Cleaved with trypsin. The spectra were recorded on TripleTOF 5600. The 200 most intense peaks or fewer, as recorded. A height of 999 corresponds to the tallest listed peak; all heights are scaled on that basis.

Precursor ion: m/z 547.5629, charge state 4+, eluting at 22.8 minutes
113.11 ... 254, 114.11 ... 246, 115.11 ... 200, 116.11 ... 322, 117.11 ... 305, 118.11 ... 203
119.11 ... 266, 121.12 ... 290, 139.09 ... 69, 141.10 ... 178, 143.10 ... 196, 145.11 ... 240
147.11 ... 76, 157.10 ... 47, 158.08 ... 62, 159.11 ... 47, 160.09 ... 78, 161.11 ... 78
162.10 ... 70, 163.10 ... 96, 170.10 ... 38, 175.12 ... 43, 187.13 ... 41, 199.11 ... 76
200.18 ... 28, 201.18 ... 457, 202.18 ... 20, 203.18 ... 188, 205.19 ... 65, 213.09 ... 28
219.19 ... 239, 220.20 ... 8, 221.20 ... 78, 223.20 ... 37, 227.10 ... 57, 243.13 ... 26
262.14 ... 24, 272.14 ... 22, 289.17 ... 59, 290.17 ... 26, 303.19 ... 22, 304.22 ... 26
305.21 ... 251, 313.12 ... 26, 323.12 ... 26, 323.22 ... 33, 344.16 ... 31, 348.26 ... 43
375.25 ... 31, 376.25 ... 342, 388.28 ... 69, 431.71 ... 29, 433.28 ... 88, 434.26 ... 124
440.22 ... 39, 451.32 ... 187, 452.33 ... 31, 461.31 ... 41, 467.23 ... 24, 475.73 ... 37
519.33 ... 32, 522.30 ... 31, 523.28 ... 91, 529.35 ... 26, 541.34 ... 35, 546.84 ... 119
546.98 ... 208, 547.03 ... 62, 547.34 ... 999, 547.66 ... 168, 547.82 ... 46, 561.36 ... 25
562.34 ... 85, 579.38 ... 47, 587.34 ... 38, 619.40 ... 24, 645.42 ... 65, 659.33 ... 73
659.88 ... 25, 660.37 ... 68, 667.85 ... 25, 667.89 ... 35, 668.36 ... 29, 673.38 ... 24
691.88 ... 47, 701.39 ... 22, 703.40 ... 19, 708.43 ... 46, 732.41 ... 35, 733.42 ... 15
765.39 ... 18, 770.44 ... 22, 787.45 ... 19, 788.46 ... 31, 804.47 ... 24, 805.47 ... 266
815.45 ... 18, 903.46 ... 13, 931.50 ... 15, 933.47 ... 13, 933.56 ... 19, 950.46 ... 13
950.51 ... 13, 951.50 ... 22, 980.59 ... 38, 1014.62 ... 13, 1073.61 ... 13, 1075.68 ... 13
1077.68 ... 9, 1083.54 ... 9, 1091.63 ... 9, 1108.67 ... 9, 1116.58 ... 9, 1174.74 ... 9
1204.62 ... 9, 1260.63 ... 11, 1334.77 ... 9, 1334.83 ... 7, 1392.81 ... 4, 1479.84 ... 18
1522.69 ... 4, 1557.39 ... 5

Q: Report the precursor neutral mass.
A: In daltons, 2186.222, from (m/z − 1.00728) × 4.

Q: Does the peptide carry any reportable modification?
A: Yes. Modification entry: an iTRAQ 8-plex tag on the N-terminus, oxidation on M2, an iTRAQ 8-plex tag on K7 and an iTRAQ 8-plex tag on K11.

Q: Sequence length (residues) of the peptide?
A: 11 amino acid residues.

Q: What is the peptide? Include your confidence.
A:
1. (itraq8)-AM(ox)QNNAK(itraq8)PEQK(itraq8) [confident]

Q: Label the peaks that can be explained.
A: 376.25 = b1, 116.11 = reporter, 117.11 = reporter, 121.12 = reporter, 119.11 = reporter, 805.47 = y4, 113.11 = reporter, 305.21 = whole tag, 114.11 = reporter, 118.11 = reporter, 115.11 = reporter, 451.32 = y1, 523.28 = b2, 562.34 = y2-NH3, 579.38 = y2, 691.88 = b7++, 708.43 = y3, 348.26 = a1, 587.34 = b3-CH4SO, 619.40 = y5++, 701.39 = b4-CH4SO, 787.45 = y4-H2O, 703.40 = y7-NH3++, 765.39 = b4, 1479.84 = b8, 950.46 = b6

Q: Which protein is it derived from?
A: Proteasomal ubiquitin receptor ADRM1 (ADRM1, Q16186), residues 380 to 390.

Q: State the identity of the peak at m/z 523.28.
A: m/z 523.28 is assigned as b2, that is, the first 2 residues (AM), charge 1+.

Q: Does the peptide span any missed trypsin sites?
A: It has none.

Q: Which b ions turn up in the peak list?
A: b1, b2, b4, b6, b7 and b8.